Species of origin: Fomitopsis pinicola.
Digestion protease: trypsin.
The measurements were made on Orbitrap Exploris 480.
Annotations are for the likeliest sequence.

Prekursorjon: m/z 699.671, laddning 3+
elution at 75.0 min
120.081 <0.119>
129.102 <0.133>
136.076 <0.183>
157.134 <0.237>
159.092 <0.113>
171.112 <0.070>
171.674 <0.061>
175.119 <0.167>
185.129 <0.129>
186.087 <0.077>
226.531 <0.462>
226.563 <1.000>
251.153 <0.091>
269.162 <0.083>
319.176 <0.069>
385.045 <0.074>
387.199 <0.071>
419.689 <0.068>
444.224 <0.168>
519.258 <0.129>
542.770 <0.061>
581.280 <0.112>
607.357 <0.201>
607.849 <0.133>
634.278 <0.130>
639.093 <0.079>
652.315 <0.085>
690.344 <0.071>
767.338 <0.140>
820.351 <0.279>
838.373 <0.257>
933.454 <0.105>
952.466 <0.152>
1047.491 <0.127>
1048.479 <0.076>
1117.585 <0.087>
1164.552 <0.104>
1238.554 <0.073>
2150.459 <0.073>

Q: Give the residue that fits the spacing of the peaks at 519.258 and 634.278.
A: gap=115.020; residue=aspartate (D); residue mass=115.027

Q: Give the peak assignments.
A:
175.12 y(1)
319.18 y(3)
519.26 y(5)
634.28 y(6)
820.35 y(7)
933.45 y(8)
1047.49 y(9)
251.15 b(2)
652.32 b(7)
767.34 b(8)
838.37 b(9)
419.69 b(9)++
1164.55 b(12)
159.09 W immonium

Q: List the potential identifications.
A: HIASGADDALVNIWDAESGR
ID confidence: 99%

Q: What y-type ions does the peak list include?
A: y1, y3, y5, y6, y7, y8 and y9.

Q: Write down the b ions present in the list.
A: b2, b7, b8, b9 and b12.

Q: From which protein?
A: EML-like second beta-propeller domain-containing protein (FOMPIDRAFT_1147116, S8E8U6, Fomitopsis schrenkii), residues 314 to 333.

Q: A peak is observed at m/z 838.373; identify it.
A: m/z 838.373 is identified as b(9), representing the first 9 residues (HIASGADDA), charge 1+.